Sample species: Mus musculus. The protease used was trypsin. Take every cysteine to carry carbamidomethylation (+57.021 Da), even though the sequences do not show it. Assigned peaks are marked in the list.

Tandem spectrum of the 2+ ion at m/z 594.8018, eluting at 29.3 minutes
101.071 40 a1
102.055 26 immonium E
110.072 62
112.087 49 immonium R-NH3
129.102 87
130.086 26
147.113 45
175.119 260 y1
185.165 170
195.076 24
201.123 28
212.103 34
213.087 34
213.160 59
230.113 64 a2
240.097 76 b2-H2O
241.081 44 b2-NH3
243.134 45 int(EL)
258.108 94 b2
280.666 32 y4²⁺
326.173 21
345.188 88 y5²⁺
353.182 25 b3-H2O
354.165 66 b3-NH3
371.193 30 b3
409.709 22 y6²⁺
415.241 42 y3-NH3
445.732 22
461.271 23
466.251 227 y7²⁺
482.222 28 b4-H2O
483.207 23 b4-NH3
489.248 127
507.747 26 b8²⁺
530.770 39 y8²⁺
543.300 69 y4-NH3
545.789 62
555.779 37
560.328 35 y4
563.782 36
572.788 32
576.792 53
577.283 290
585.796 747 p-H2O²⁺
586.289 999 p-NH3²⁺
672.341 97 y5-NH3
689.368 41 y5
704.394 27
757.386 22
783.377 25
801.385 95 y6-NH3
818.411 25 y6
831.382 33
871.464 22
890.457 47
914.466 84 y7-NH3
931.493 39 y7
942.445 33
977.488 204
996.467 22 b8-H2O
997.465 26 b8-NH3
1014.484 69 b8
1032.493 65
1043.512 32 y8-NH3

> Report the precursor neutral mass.
(m/z − 1.00728) × 2 = 1187.589 Da.

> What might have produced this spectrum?
QELEEQTRR, probability 0.99

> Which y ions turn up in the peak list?
y1, y4, y5, y6, y7 and y8.

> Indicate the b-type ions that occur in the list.
b2, b3 and b8.

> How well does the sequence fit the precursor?
The m/z should be 594.8020 in theory, so the error is -0.4 ppm.